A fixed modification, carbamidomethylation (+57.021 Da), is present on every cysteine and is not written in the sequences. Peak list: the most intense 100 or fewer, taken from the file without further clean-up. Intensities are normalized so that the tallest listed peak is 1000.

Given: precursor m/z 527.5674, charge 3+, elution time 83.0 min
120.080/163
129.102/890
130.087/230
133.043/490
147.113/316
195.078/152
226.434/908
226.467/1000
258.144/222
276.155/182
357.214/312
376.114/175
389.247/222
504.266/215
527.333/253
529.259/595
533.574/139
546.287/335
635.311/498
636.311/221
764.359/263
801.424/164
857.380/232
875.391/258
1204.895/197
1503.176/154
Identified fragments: [(129.10, "y1-H2O"), (130.09, "y1-NH3"), (133.04, "imm(C(cam))"), (147.11, "y1"), (258.14, "y2-H2O"), (276.16, "y2"), (357.21, "b3"), (389.25, "y3"), (504.27, "y4"), (529.26, "b5"), (635.31, "y5"), (636.31, "y5 13C"), (764.36, "y6"), (875.39, "y7-NH3")]
Rank 1: KVEGDCQEMDLEK
Assignment confidence: very high, 99%
Alternatives: none in contention
PTMs: only the fixed ones; Molecular formula: C63H105N17O26S2; Intensity explained: 56%; Bond coverage: 8 of 12; From protein: P antigen family member 4 (PAGE4, O60829); Residues: 58-70; Organism: Homo sapiens; Neutral mass: 1579.680 Da; Order not fixed by the main ion series: K1-E3, G4-D5, C6-Q7

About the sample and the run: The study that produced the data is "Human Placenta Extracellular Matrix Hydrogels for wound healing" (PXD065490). Organism: Homo sapiens. The study develops injectable hydrogels from decellularized human placental extracellular matrix, with and without tannic acid crosslinking, for wound healing. Proteomics was used to characterise the protein content of the decellularized placental matrix; the runs form no compared groups. The sample: material: decellularized placental extracellular matrix. Cleaved with trypsin. The instrument in this experiment was Orbitrap Exploris 480.